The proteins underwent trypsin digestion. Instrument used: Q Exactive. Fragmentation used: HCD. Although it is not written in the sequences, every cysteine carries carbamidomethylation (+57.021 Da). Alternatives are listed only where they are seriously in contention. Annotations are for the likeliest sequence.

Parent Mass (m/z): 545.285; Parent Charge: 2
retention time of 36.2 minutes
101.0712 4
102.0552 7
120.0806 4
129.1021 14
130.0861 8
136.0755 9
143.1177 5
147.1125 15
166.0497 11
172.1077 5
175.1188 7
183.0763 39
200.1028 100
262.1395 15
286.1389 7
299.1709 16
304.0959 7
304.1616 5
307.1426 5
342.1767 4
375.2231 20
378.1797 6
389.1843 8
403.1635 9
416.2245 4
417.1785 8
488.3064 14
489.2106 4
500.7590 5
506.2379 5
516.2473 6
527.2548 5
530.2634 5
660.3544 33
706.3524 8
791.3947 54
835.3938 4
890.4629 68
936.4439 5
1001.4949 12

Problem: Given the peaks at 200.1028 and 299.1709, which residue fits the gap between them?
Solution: That is a gap of 99.0681, so it matches valine (V) (residue mass 99.0684).

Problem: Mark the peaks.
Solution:
y1 147.1125
y2 262.1395
y3 375.2231
y4 488.3064
y6 660.3544
y7 791.3947
y8 890.4629
b2 200.1028
b3 299.1709
y1-H2O 129.1021
y1-NH3 130.0861
y9-NH3 1001.4949
y9-H2O 2+ 500.7590
b2-NH3 183.0763
a2 172.1077
int(GDI) 286.1389
int(MGD) 304.0959
int(VMGD) 403.1635
int(MGDI) 417.1785
Q immonium 101.0712

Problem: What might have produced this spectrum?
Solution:
  AQVMGDILDK | 0.99

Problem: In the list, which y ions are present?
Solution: y1, y2, y3, y4, y6, y7 and y8.